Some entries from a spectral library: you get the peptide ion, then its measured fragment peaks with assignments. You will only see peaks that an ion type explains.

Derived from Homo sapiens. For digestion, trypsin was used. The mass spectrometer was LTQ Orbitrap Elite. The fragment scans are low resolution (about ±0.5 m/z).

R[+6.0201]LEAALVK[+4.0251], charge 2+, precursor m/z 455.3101
mz:151.1 ab:146 <y1>; mz:232.2 ab:38 <y2-H2O>; mz:250.2 ab:146 <y2>; mz:405.3 ab:68 <b3>; mz:505.4 ab:72 <y5>;
mz:547.4 ab:199 <b5>; mz:632.5 ab:74 <a6>; mz:660.5 ab:937 <b6>; mz:661.5 ab:245 <b6 M+1>; mz:747.7 ab:35 <y7>;
mz:759.6 ab:999 <b7>; mz:760.5 ab:300 <b7 M+1>
P(correct): 0.99

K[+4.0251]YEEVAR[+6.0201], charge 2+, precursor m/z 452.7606
mz:181.0 ab:21 <y1>; mz:279.1 ab:27 <b2-NH3>; mz:296.2 ab:26 <b2>; mz:351.2 ab:51 <y3>; mz:444.2 ab:999 <precursor-H2O++>;
mz:480.3 ab:73 <y4>; mz:537.3 ab:21 <b4-NH3>; mz:609.4 ab:250 <y5>; mz:610.4 ab:43 <y5 M+1>; mz:772.5 ab:516 <y6>;
mz:773.4 ab:129 <y6 M+1>
P(correct): 0.99

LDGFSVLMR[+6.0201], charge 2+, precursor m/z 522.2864
mz:181.1 ab:58 <y1>; mz:211.2 ab:14 <b2-H2O>; mz:229.1 ab:206 <b2>; mz:286.1 ab:74 <b3>; mz:294.2 ab:26 <y2-H2O>;
mz:312.2 ab:180 <y2>; mz:415.2 ab:137 <b4-H2O>; mz:425.3 ab:315 <y3>; mz:433.2 ab:134 <b4>; mz:502.2 ab:102 <b5-H2O>;
mz:513.4 ab:950 <precursor-H2O++>; mz:601.4 ab:74 <b6-H2O>; mz:611.5 ab:999 <y5>; mz:612.4 ab:95 <y5 M+1>; mz:619.5 ab:108 <b6>;
mz:714.5 ab:60 <b7-H2O>; mz:732.4 ab:48 <b7>; mz:758.5 ab:76 <y6>; mz:815.6 ab:762 <y7>; mz:816.5 ab:128 <y7 M+1>;
mz:845.5 ab:51 <b8-H2O>; mz:863.5 ab:40 <b8>; mz:930.6 ab:148 <y8>; mz:931.6 ab:20 <y8 M+1>
P(correct): 0.99

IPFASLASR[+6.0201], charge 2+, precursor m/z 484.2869
mz:211.1 ab:38 <b2>; mz:268.1 ab:21 <y2>; mz:339.2 ab:36 <y3>; mz:358.2 ab:27 <b3>; mz:427.8 ab:999 <y8++>;
mz:452.3 ab:72 <y4>; mz:539.3 ab:121 <y5>; mz:540.3 ab:23 <y5 M+1>; mz:610.4 ab:118 <y6>; mz:757.5 ab:216 <y7>;
mz:758.5 ab:41 <y7 M+1>; mz:854.5 ab:77 <y8>; mz:855.5 ab:14 <y8 M+1>
P(correct): 0.99

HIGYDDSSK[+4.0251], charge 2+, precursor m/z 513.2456
mz:223.1 ab:286 <a2>; mz:251.1 ab:336 <b2>; mz:325.2 ab:112 <y3>; mz:422.1 ab:36 <y4-H2O>; mz:440.2 ab:104 <y4>;
mz:504.0 ab:780 <precursor-H2O++>; mz:586.2 ab:109 <b5>; mz:587.2 ab:38 <b5 M+1>; mz:683.3 ab:36 <b6-H2O>; mz:701.3 ab:149 <b6>;
mz:702.3 ab:55 <b6 M+1>; mz:758.4 ab:58 <y7-NH3>; mz:775.3 ab:999 <y7>; mz:776.3 ab:277 <y7 M+1>; mz:875.4 ab:56 <b8>;
mz:888.4 ab:174 <y8>; mz:889.4 ab:65 <y8 M+1>
P(correct): 0.99